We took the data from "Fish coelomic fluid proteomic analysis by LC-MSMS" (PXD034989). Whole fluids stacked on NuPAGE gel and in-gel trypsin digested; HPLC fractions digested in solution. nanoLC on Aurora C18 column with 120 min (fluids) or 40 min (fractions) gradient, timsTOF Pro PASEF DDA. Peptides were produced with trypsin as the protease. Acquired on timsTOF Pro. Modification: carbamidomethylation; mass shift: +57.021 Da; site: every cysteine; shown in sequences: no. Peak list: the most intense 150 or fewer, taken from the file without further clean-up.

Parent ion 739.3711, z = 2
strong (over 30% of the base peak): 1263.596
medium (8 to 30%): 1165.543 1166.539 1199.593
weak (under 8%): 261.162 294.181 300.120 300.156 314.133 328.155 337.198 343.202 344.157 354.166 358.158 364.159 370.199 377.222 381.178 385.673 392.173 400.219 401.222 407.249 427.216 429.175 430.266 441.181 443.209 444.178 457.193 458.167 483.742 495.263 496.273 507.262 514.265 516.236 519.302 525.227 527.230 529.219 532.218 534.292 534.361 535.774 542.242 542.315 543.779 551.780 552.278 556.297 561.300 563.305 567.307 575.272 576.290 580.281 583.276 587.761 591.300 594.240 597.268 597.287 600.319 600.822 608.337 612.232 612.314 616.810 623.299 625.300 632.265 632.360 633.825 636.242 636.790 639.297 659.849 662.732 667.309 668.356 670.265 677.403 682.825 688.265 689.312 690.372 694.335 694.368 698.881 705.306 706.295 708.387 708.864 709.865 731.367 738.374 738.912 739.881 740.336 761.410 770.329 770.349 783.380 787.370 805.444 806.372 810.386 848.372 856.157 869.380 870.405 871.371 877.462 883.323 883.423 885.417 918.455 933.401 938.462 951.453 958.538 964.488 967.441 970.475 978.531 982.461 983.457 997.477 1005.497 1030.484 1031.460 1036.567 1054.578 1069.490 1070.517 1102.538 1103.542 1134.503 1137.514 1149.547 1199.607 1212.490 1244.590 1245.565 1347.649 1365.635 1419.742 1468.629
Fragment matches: 381.178 (y3+ +M(+15.99)SK), 625.300 (y5+ +ML), 869.380 (y7+ +ED), 982.461 (y8+ +L), 1069.490 (y9+ +S), 1166.539 (y10+ +P), 1263.596 (y11+ +P), 682.825 (y12++ +T), 496.273 (b5+), 1244.590 (b11+), 364.159 (y3-NH3+), 430.266 (y4-CH4SO+), 918.455 (y8-CH4SO+), 1005.497 (y9-CH4SO+), 1102.538 (y10-CH4SO+), 575.272 (y10-NH3++), 1199.593 (y11-CH4SO+), 1245.565 (y11-H2O+), 623.299 (y11-H2O++), 294.181 (b3-H2O+), 358.158 (int LED), 427.216 (int PSLE), 542.242 (int PSLED), 639.297 (int PPSLED), 983.457 (y8+ isotope)
Top candidate: ITPPSLEDMLM(+15.99)SK
Confidence: high, 90%
Alternative assignments: ITPPSLEDM(+15.99)LMSK (very low, 10%)
Modifications: oxidation on M11 | Cleavages seen: 9 of 12 | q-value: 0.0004 | Stretches of unproven order: E7-D8, M9-L10, S12-K13